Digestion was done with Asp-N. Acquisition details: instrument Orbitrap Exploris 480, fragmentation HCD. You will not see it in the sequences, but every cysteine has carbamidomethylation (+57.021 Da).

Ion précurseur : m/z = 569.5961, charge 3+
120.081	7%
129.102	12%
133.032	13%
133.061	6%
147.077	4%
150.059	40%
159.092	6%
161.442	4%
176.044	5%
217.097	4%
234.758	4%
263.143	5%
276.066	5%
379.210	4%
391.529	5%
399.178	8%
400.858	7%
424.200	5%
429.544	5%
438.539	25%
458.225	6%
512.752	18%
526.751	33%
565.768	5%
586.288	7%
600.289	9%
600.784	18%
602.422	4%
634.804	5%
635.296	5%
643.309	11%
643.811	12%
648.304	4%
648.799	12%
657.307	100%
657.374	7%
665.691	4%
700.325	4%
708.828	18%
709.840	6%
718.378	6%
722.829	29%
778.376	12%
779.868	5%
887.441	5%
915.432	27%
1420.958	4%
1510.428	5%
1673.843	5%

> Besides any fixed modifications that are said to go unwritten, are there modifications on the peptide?
Yes - acetylation on the N-terminus.

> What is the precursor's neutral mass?
The m/z less the proton mass (1.00728), all multiplied by 3, is 1705.766 Da.

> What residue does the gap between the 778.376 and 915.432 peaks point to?
The difference is 137.056, which corresponds to histidine (H), residue mass 137.059.

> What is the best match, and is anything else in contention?
[+42.0106]-AAWNRHHHFNMLM
Conf.: 0.99

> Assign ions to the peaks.
150.059: y1, 263.143: y2, 778.376: b6, 915.432: b7, 458.225: b7++, 526.751: b8++, 600.289: b9++, 657.307: b10++, 722.829: b11++, 648.304: b10-H2O++, 648.799: b10-NH3++, 887.441: a7, 399.178: HFN internal, 120.081: immonium F, 159.092: immonium W